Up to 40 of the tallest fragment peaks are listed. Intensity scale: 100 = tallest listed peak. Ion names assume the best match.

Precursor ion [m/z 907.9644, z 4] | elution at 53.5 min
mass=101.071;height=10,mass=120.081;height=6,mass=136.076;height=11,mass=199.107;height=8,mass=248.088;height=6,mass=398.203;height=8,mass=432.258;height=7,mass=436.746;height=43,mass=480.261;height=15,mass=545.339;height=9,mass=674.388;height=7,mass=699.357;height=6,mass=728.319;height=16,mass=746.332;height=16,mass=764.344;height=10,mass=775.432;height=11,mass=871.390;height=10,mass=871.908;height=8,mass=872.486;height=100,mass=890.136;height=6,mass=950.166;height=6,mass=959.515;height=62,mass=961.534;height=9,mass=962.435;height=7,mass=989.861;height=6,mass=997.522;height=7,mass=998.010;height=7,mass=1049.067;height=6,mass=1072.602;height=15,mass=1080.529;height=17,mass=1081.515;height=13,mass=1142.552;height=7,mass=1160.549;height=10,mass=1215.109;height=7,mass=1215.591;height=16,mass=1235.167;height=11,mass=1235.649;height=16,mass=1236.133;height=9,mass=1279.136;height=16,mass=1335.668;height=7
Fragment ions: 432.258: y4, 545.339: y5, 674.388: y6, 775.432: y7, 872.486: y8, 436.746: y8^2+, 959.515: y9, 480.261: y9^2+, 1072.602: y10, 1049.067: y20^2+, 1235.167: y24^2+, 764.344: b9, 962.435: b11, 1160.549: b13, 1080.529: b23^2+, 1215.109: b26^2+, 1279.136: b27^2+, 1335.668: b28^2+, 746.332: b9-H2O, 1142.552: b13-H2O, 199.107: internal TP, 398.203: internal PTAQ, 101.071: imm Q
Peptide call: GGASTTSTTPTPTPSSTSTSRPVPTAQLSPTEISAVR
Probability: 0.90
Protein match: Nucleolar protein 4-like (NOL4L, Q96MY1)
Protein's organism: Homo sapiens

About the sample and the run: The origin of the sample is Homo sapiens. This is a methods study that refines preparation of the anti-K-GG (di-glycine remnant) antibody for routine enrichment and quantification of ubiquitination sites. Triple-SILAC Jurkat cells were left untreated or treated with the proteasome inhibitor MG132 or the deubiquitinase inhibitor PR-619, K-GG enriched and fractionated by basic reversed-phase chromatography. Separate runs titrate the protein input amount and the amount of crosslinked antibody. The sample: extract: K-GG peptide immunoprecipitation; treatment: none. Proteins were subjected to digestion with trypsin. Fragmented by HCD.